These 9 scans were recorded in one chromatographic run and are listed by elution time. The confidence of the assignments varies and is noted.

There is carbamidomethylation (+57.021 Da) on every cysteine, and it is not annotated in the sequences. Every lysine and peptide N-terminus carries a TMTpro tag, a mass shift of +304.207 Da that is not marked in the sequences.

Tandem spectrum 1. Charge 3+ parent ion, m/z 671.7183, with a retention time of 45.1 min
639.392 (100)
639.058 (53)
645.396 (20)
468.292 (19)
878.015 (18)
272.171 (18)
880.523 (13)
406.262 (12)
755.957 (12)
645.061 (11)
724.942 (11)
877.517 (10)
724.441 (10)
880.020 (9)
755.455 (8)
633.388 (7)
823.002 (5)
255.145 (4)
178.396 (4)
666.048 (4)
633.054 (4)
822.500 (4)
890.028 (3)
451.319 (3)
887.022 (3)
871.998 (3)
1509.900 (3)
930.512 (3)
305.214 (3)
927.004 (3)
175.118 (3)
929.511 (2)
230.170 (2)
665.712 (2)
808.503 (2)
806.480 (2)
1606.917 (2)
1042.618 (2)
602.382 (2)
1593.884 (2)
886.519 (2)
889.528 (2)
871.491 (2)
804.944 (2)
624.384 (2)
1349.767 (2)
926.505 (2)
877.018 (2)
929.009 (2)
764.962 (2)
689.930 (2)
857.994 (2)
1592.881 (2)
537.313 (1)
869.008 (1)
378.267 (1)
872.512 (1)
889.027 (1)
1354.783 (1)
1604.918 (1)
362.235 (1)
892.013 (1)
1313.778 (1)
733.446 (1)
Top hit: TPVSGSLKS(ph)PVPR (firm)
Precursor mass error: +0.7 ppm; Share of listed intensity explained: 64%; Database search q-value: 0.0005
Fragment matches:
175.118 y1
255.145 y2-NH3
272.171 y2
305.214 cleaved tag
378.267 a1
406.262 b1
468.292 y4
537.313 y5-H3PO4
602.382 b3
639.058 precursor-H3PO4(3+)
639.392 precursor-H3PO4(3+) isotope
665.712 precursor-H2O(3+)
666.048 precursor-NH3(3+)
689.930 b8(2+)
724.441 b9-H3PO4(2+)
724.942 b9-H3PO4(2+) isotope
755.455 y12-H3PO4(2+)
755.957 y12-H3PO4(2+) isotope
822.500 b11-H3PO4(2+)
823.002 b11-H3PO4(2+) isotope
871.491 b11(2+)
871.998 b11(2+) isotope
1313.778 y10-H3PO4
1509.900 y12-H3PO4

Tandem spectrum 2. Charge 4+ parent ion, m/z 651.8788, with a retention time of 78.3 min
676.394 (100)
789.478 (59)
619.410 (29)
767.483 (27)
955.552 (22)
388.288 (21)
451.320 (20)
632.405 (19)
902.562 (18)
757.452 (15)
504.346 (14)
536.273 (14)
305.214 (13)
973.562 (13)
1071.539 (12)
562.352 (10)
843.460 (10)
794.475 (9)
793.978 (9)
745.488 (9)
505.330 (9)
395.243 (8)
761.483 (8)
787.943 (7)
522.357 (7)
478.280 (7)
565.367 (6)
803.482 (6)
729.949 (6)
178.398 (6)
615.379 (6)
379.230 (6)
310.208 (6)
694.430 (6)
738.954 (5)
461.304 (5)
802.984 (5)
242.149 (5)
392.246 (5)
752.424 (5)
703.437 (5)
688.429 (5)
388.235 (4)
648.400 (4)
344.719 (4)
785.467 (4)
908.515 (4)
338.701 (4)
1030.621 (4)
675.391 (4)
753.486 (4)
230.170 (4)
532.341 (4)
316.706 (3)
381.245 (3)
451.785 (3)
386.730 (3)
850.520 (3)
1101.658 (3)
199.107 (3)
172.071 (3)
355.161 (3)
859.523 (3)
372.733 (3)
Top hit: SLGNILQAKPTSS(ph)PAK (firm)
Precursor mass error: -0.3 ppm; Share of listed intensity explained: 73%
Fragment matches:
172.071 GN internal
199.107 PT internal
242.149 LQ internal
305.214 cleaved tag
310.208 y3(2+)
344.719 y4-H3PO4(2+)
388.235 y5-H3PO4(2+)
392.246 b1
451.320 y1
504.346 y2-H2O
505.330 b2
522.357 y2
536.273 y7(2+)
562.352 b3
619.410 y3
632.405 QAK internal
648.400 a4
676.394 b4
688.429 y4-H3PO4
703.437 y8-H3PO4(2+)
738.954 y9-H3PO4(2+)
745.488 LQAK internal
752.424 y8(2+)
761.483 a5
767.483 b9(2+)
787.943 y9(2+)
789.478 b5
802.984 y10-H3PO4(2+)
803.482 y10-H3PO4(2+) isotope
843.460 y10-NH3(2+)
859.523 y11-H3PO4(2+)
902.562 b6
908.515 y11(2+)
973.562 y7-H3PO4
1030.621 b7
1071.539 y7
1101.658 b8

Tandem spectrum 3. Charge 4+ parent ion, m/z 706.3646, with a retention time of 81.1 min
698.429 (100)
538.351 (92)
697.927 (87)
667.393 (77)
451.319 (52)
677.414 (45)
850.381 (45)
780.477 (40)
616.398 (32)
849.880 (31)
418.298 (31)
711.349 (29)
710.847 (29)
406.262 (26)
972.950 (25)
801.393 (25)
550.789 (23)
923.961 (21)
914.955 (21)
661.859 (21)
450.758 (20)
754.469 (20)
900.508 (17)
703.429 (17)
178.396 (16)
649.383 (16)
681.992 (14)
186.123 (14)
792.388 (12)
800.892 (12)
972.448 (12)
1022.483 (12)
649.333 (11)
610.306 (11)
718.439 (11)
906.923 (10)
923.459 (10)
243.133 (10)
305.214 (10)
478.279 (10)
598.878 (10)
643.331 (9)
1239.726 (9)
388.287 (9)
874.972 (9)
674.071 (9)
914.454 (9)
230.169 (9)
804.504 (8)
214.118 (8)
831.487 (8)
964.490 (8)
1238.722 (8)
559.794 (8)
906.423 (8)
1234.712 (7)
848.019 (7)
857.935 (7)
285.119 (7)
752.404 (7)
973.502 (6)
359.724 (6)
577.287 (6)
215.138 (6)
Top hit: LPNNS(ph)SRPST(ph)PTINVLESK (speculative); LPNNSS(ph)RPST(ph)PTINVLESK (speculative); LPNNS(ph)SRPS(ph)TPTINVLESK (speculative); LPNNSS(ph)RPS(ph)TPTINVLESK (speculative)
Fragment matches for the leading candidate:
305.214 cleaved tag
418.298 b1
451.319 y1
538.351 y2
577.287 b7(2+)
649.383 y3-H2O
667.393 y3
710.847 b10-H3PO4(2+)
711.349 b10-H3PO4(2+) isotope
780.477 y4
849.880 b12-H2O(2+)
850.381 b12-NH3(2+)
906.423 b13-H2O(2+)
906.923 b13-NH3(2+)
923.459 b14-H3PO4(2+)
923.961 b14-H3PO4(2+) isotope
972.448 b14(2+)
972.950 b14(2+) isotope

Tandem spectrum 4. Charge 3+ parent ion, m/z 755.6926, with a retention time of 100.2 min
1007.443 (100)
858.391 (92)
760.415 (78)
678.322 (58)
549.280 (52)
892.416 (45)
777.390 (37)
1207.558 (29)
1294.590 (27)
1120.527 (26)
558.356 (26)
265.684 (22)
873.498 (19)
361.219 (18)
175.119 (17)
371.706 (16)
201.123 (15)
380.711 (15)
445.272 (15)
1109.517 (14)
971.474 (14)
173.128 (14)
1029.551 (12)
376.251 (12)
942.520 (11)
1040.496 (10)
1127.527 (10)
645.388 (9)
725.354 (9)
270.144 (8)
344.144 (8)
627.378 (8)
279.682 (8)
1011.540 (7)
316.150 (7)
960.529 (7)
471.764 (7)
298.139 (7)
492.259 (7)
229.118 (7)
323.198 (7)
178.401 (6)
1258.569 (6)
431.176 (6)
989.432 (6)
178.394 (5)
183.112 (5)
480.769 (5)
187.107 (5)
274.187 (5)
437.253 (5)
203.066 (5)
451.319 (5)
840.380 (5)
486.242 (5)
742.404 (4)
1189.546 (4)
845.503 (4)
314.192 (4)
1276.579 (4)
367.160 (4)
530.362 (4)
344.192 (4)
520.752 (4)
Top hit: AS(ph)LSDLSSLDDVEGMSVR (firm)
Precursor mass error: -0.4 ppm; Share of listed intensity explained: 81%; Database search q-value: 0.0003
Fragment matches:
173.128 LS-CO internal
175.119 y1
183.112 LS-H2O internal
187.107 SV internal
201.123 LS internal
203.066 SD internal
229.118 DL internal
274.187 y2
298.139 LSD-H2O internal
316.150 LSD internal
344.144 LDD internal
344.192 y3-NH3
361.219 y3
376.251 b1
431.176 SLDD internal
445.272 b2-H3PO4
492.259 y4
549.280 y5
558.356 b3-H3PO4
645.388 b4-H3PO4
678.322 y6
725.354 b4-H2O
760.415 b5-H3PO4
777.390 y7
840.380 b5-H2O
858.391 b5
873.498 b6-H3PO4
892.416 y8
960.529 b7-H3PO4
971.474 b6
989.432 y9-H2O
1007.443 y9
1040.496 b7-H2O
1120.527 y10
1127.527 b8-H2O
1189.546 y11-H2O
1207.558 y11
1276.579 y12-H2O
1294.590 y12

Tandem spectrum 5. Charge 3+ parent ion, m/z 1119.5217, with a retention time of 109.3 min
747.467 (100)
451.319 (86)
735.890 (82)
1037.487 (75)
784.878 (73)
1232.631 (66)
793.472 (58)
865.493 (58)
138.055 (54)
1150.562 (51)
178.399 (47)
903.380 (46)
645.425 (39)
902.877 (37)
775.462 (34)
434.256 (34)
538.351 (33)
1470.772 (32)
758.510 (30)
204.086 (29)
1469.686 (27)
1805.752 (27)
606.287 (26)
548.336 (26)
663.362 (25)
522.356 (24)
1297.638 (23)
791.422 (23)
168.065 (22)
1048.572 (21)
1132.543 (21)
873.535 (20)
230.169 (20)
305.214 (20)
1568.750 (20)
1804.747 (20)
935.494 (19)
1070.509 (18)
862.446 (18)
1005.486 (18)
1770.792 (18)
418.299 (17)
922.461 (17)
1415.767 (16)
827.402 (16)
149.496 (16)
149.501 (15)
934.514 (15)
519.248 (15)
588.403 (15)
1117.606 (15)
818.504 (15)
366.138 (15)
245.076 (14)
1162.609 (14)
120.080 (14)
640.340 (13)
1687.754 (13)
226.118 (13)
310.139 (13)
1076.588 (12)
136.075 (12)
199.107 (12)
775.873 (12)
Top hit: SGVDQMDLFGDMSTPPDLNS(ph)PTESK (firm)
Precursor mass error: -1.6 ppm; Share of listed intensity explained: 41%; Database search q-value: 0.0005
Fragment matches:
120.080 Imm-F
199.107 TP internal
305.214 cleaved tag
310.139 PPD internal
451.319 y1
538.351 y2
548.336 b3
663.362 b4
735.890 y11-H3PO4(2+)
775.873 y11-H2O(2+)
784.878 y11(2+)
791.422 b5
865.493 y5
922.461 b6
934.514 y6-H3PO4
1037.487 b7
1150.562 b8
1297.638 b9
1469.686 b11
1470.772 y11-H3PO4
1568.750 y11
1687.754 b13
1770.792 b14-H2O

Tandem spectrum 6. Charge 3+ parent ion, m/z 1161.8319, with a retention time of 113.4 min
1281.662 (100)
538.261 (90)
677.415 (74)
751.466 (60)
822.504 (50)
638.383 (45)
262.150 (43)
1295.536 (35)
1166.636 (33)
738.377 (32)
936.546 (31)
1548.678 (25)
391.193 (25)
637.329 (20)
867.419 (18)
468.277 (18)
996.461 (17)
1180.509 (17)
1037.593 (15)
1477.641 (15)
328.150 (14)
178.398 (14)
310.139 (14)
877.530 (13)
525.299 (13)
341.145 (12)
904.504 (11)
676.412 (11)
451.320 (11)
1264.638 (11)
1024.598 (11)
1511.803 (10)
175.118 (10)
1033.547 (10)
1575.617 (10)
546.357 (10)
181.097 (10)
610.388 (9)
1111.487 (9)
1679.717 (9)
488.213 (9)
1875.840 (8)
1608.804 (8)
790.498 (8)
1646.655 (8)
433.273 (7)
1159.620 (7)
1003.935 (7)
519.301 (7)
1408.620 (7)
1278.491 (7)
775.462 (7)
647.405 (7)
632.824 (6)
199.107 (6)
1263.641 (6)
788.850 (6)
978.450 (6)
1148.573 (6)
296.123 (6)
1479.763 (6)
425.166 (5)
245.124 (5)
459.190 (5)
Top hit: YGLLANTEDPTEMAS(ph)LDS(ph)DEETVFESR (firm)
Precursor mass error: +1.5 ppm; Share of listed intensity explained: 71%; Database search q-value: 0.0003
Fragment matches:
175.118 y1
181.097 PT-H2O internal
199.107 PT internal
245.124 y2-NH3
262.150 y2
310.139 PTE-H2O internal
328.150 PTE internal
391.193 y3
459.190 PTEM internal
468.277 b1
525.299 b2
538.261 y4
610.388 a3
637.329 y5
638.383 b3
738.377 y6
751.466 b4
822.504 b5
867.419 y7
936.546 b6
978.450 y8-H2O
996.461 y8
1037.593 b7
1111.487 y9
1166.636 b8
1180.509 y10-H3PO4
1263.641 b9-H2O
1264.638 b9-NH3
1278.491 y10
1281.662 b9
1295.536 y11-H3PO4
1408.620 y12-H3PO4
1479.763 b11
1575.617 y13-H3PO4
1608.804 b12
1646.655 y14-H3PO4

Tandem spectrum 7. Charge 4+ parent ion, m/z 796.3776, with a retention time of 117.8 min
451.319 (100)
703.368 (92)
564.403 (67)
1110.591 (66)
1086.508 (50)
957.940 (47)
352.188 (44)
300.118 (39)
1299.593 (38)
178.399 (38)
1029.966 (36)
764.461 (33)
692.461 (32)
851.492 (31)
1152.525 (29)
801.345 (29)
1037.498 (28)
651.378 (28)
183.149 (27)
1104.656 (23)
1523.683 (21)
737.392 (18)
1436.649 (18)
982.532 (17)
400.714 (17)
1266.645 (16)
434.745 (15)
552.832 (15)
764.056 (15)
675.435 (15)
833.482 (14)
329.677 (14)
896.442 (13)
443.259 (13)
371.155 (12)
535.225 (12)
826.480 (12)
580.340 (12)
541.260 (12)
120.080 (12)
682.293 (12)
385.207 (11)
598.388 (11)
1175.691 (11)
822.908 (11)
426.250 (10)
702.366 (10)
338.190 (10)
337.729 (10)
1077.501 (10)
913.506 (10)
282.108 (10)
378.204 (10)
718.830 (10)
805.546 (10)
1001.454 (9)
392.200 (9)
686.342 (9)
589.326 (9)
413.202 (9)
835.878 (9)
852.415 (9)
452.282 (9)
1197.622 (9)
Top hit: S(ph)QSNPILGSPFFSHFDGQDSYAAAVR (tentative); SQS(ph)NPILGSPFFSHFDGQDSYAAAVR (tentative)
Fragment matches for the leading candidate:
120.080 Imm-F
589.326 b3-H3PO4
703.368 b4-H3PO4
718.830 y13(2+)
737.392 y7
801.345 b4
835.878 y15(2+)
852.415 y8
913.506 b6-H3PO4
957.940 y17(2+)
1001.454 y18(2+)
1029.966 y19(2+)
1037.498 y10
1077.501 y20-H2O(2+)
1086.508 y20(2+)
1152.525 y11
1299.593 y12
1436.649 y13
1523.683 y14

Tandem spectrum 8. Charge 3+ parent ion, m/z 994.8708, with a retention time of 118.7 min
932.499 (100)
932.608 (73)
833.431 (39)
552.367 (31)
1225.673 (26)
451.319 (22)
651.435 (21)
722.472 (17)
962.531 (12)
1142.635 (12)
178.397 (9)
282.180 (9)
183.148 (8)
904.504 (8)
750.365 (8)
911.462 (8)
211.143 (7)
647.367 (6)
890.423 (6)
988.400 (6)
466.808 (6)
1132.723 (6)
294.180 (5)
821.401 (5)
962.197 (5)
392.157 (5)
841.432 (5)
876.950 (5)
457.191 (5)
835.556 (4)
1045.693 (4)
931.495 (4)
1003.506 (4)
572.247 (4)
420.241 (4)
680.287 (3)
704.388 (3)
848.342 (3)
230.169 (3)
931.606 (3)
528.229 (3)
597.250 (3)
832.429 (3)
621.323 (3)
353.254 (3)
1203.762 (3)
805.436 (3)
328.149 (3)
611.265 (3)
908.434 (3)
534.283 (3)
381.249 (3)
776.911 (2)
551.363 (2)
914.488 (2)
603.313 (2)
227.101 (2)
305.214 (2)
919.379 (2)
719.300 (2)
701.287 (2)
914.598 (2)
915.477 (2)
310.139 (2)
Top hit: DNLGEVPLT(ph)PTEEASLPLAVTK (good); DNLGEVPLTPT(ph)EEASLPLAVTK (speculative)
Precursor mass error: +1.6 ppm; Share of listed intensity explained: 77%; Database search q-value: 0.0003
Fragment matches for the leading candidate:
183.148 PL-CO internal
211.143 PL internal
282.180 PLA internal
305.214 cleaved tag
310.139 PTE-H2O internal
328.149 PTE internal
381.249 PLAV internal
392.157 PLT(ph) internal
420.241 b1
451.319 y1
457.191 PTEE internal
466.808 y6(2+)
528.229 PTEEA internal
534.283 b2
552.367 y2
647.367 b3
651.435 y3
704.388 b4
719.300 PLT(ph)PTE internal
722.472 y4
805.436 a5
833.431 b5
835.556 y5
904.504 a6
914.488 b6-H2O
914.598 y6-H2O
915.477 b6-NH3
932.499 b6
932.608 y6
1045.693 y7
1132.723 y8
1142.635 b8
1203.762 y9
1225.673 b9-H3PO4

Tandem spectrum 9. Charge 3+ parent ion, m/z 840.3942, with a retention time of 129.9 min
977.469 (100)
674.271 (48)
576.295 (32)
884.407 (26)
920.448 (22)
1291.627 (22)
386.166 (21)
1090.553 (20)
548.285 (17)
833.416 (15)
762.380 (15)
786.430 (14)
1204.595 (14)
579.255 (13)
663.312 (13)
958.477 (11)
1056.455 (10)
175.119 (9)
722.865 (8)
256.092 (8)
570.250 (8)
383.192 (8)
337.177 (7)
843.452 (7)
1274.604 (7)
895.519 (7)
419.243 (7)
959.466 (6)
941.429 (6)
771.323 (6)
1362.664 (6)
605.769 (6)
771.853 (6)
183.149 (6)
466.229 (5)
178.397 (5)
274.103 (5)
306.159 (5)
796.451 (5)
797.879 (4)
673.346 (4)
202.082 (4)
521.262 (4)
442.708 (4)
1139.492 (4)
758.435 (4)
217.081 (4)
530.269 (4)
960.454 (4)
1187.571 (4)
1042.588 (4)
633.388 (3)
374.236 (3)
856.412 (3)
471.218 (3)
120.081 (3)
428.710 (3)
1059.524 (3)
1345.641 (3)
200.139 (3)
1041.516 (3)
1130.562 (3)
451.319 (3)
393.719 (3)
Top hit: S(ph)SDPLGDTASNLGSAVDELMR (tentative); SS(ph)DPLGDTASNLGSAVDELMR (tentative)
Fragment matches for the leading candidate:
175.119 y1
202.082 SN internal
217.081 DT internal
256.092 GDT-H2O internal
274.103 GDT internal
306.159 y2
383.192 DPLG internal
419.243 y3
530.269 y4-H2O
548.285 y4
576.295 b3-H3PO4
663.312 y5
673.346 b4-H3PO4
674.271 b3
762.380 y6
771.323 b4
786.430 b5-H3PO4
833.416 y7
843.452 b6-H3PO4
856.412 a5
884.407 b5
920.448 y8
941.429 b6
958.477 b7-H3PO4
959.466 y9-H2O
977.469 y9
1056.455 b7
1059.524 b8-H3PO4
1090.553 y10
1130.562 b9-H3PO4
1139.492 b8-H2O
1187.571 y11-NH3
1204.595 y11
1274.604 y12-NH3
1291.627 y12
1345.641 y13-NH3
1362.664 y13

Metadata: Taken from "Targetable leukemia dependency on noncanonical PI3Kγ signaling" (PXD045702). Sample source (organism): Homo sapiens. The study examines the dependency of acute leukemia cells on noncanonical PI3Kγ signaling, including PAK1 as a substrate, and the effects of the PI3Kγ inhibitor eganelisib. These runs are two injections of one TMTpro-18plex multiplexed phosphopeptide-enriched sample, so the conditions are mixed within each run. Conditions of this sample: extract: phosphopeptide enrichment (Fe-NTA). Protein cleavage by trypsin. Instrument: Orbitrap Fusion Lumos; fragmentation: HCD.